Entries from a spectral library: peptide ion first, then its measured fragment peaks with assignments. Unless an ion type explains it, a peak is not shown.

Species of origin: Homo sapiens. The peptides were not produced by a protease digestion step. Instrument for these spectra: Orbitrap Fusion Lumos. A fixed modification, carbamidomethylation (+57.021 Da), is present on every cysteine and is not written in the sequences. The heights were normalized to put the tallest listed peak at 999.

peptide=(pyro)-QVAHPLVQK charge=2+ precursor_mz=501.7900
101.071	16	imm(Q)
110.071	54	imm(H)
129.102	78	y1-H2O
130.086	22	y1-NH3
147.112	59	y1
257.160	23	y2-H2O
258.144	37	y2-NH3
275.171	33	y2
374.238	24	y3
391.208	155	a4
396.739	10	y7^2
419.203	196	b4
438.270	15	internal PLVQ
493.276	33	prec-NH3^2
567.349	13	y5-NH3
584.375	305	y5
601.344	28	a6
629.339	89	b6
700.413	49	a7
721.433	104	y6
728.408	189	b7
856.466	74	b8
1002.570	999	prec
Estimated confidence: 0.99

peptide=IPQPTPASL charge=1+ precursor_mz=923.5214
101.071	111	imm(Q)
169.097	148	internal PA
183.149	103	a2
198.123	36	internal PQ-CO
199.107	77	internal PT
211.144	99	b2
219.133	79	y2
226.118	485	internal PQ
256.130	114	internal PAS
290.170	32	y3
323.168	34	internal PQP
327.164	48	internal QPT
339.202	278	b3
367.197	152	internal PTPA
369.212	103	y4-H2O
387.223	999	y4
424.217	238	internal PQPT
436.256	79	b4
454.227	88	internal PTPAS
488.271	117	y5
509.308	50	a5
519.292	87	b5-H2O
537.302	306	b5
567.316	149	y6-H2O
585.322	636	y6
695.373	152	y7-H2O
705.393	60	b7
713.382	89	y7
792.424	75	b8
793.406	94	y8-NH3
810.434	363	y8
905.508	91	prec-H2O
Estimated confidence: 0.99

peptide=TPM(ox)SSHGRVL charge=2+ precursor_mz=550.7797
171.113	23	a2
199.107	14	b2
444.292	28	y4
491.249	12	y9-H2O^2
581.351	48	y5
668.384	30	y6
755.414	86	y7
838.453	76	y8-CH4SO
870.387	38	b8
902.454	188	y8
935.504	103	y9-CH4SO
969.458	37	b9
999.501	315	y9
1100.553	999	prec
Estimated confidence: 0.99